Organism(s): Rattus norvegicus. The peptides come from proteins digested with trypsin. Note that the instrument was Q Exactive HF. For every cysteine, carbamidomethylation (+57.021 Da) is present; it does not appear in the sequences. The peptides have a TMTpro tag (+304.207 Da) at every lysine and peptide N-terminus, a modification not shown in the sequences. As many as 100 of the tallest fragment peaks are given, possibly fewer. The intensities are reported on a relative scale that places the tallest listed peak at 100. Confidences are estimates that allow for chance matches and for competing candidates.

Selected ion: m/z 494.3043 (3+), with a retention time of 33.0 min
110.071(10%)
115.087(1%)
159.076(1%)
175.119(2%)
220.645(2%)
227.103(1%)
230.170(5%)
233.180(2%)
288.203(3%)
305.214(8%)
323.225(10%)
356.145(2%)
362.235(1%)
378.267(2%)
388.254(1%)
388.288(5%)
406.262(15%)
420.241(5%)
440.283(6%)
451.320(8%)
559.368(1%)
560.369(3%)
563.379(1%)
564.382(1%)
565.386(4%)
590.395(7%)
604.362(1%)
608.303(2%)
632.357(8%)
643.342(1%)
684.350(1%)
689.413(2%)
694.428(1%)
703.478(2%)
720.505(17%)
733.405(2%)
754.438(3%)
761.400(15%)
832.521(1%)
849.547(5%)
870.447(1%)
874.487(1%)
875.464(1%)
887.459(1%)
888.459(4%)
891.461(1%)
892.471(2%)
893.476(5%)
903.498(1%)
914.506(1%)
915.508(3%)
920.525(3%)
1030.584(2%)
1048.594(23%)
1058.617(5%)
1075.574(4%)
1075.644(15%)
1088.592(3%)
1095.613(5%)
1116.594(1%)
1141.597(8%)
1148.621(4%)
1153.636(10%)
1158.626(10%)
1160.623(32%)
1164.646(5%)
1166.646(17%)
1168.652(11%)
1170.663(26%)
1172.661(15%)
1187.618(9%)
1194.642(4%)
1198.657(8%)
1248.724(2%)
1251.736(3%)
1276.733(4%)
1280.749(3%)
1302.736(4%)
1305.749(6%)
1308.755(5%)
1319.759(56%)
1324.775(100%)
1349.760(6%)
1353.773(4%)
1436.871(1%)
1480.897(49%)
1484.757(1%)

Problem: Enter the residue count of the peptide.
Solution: 7 residues.

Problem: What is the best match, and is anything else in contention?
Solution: TPEEIRK - good; else TPEELRK - speculative

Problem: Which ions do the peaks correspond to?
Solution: {"305.214": "whole tag", "378.267": "a1", "406.262": "b1", "451.320": "y1", "590.395": "y2-NH3", "604.362": "a3", "632.357": "b3", "703.478": "y3-NH3", "720.505": "y3", "733.405": "a4", "761.400": "b4", "832.521": "y4-NH3", "849.547": "y4", "874.487": "b5", "1030.584": "b6", "1058.617": "y6-NH3", "1075.644": "y6", "1480.897": "prec"}

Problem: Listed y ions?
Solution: y1, y3, y4 and y6.